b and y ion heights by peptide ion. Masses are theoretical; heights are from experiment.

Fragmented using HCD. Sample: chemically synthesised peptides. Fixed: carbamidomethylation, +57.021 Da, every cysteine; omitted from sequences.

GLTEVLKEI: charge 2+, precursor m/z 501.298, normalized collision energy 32
BEGIN PEAKS
1. [132.102, 3601] y1
2. [171.113, 6601] b2
3. [261.145, 900] y2
4. [272.160, 2900] b3
5. [301.200, 200] y5++
6. [371.229, 2600] b7++
7. [389.239, 9999] y3
8. [401.203, 1300] b4
9. [416.245, 500] y7++
10. [435.750, 600] b8++
11. [500.271, 1300] b5
12. [502.324, 5497] y4
13. [601.392, 6498] y5
14. [613.356, 700] b6
15. [730.435, 3100] y6
16. [831.482, 3501] y7
17. [870.493, 2600] b8
END PEAKS

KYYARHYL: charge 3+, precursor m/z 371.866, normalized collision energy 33
BEGIN PEAKS
1. [132.102, 2586] y1
2. [295.165, 2931] y2
3. [330.185, 690] y5++
4. [410.217, 2759] b6++
5. [411.716, 2586] y6++
6. [432.224, 1723] y3
7. [493.248, 1896] y7++
8. [526.266, 690] b4
9. [588.325, 1896] y4
10. [659.362, 9999] y5
11. [682.367, 1207] b5
12. [822.426, 8274] y6
END PEAKS

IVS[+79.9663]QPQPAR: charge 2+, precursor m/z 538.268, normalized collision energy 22
BEGIN PEAKS
1. [175.119, 800] y1
2. [213.160, 4499] b2
3. [343.209, 4299] y3
4. [380.158, 900] b3
5. [471.267, 500] y4
6. [481.726, 1200] y8++
7. [508.217, 1700] b4
8. [568.320, 9999] y5
9. [696.379, 1100] y6
10. [733.328, 1000] b6
11. [863.377, 8300] y7
END PEAKS

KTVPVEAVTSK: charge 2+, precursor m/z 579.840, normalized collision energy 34
BEGIN PEAKS
1. [147.113, 500] y1
2. [230.150, 800] b2
3. [234.145, 900] y2
4. [329.218, 1400] b3
5. [335.193, 1400] y3
6. [415.735, 1300] y8++
7. [434.261, 800] y4
8. [465.269, 300] y9++
9. [505.298, 1000] y5
10. [634.341, 1200] y6
11. [654.382, 200] b6
12. [725.419, 400] b7
13. [733.409, 600] y7
14. [824.488, 300] b8
15. [830.462, 9999] y8
16. [925.535, 100] b9
17. [929.530, 1999] y9
18. [1012.567, 300] b10
19. [1030.578, 1700] y10
END PEAKS

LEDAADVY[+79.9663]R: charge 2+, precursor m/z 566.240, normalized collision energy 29
BEGIN PEAKS
1. [175.119, 400] y1
2. [243.134, 3300] b2
3. [358.161, 2099] b3
4. [418.149, 800] y2
5. [429.198, 400] b4
6. [517.217, 1800] y3
7. [632.244, 3701] y4
8. [703.281, 4399] y5
9. [774.318, 3601] y6
10. [889.345, 9999] y7
11. [1018.388, 1100] y8
END PEAKS

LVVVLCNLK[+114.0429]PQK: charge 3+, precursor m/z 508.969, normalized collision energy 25
BEGIN PEAKS
1. [147.113, 1300] y1
2. [213.160, 6201] b2
3. [312.228, 1000] b3
4. [364.227, 200] y5++
5. [372.224, 5000] y3
6. [411.297, 300] b4
7. [501.263, 1000] y7++
8. [524.381, 200] b5
9. [557.805, 3701] y8++
10. [607.340, 2300] y9++
11. [614.362, 1600] y4
12. [656.874, 9999] y10++
13. [706.408, 1600] y11++
14. [727.446, 500] y5
15. [798.454, 200] b7
16. [841.489, 1200] y6
17. [911.538, 300] b8
18. [1001.520, 1400] y7
19. [1114.604, 1700] y8
END PEAKS

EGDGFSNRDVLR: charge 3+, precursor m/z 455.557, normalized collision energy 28
BEGIN PEAKS
1. [175.119, 400] y1
2. [288.203, 300] y2
3. [329.703, 300] y5++
4. [386.725, 1300] y6++
5. [387.271, 400] y3
6. [430.241, 9999] y7++
7. [502.298, 300] y4
8. [503.775, 3000] y8++
9. [532.286, 4199] y9++
10. [589.799, 1700] y10++
11. [618.310, 1100] y11++
END PEAKS

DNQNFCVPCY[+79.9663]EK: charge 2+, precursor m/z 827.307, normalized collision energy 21
BEGIN PEAKS
1. [147.113, 100] y1
2. [230.077, 100] b2
3. [276.155, 200] y2
4. [358.136, 500] b3
5. [472.179, 800] b4
6. [519.185, 400] y3
7. [619.247, 1600] b5
8. [712.772, 1200] y10++
9. [769.794, 100] y11++
10. [776.268, 9999] y5
11. [779.278, 600] b6
12. [875.337, 1500] y6
13. [878.346, 1999] b7
14. [1035.368, 1899] y7
15. [1182.436, 1300] y8
16. [1296.479, 1100] y9
END PEAKS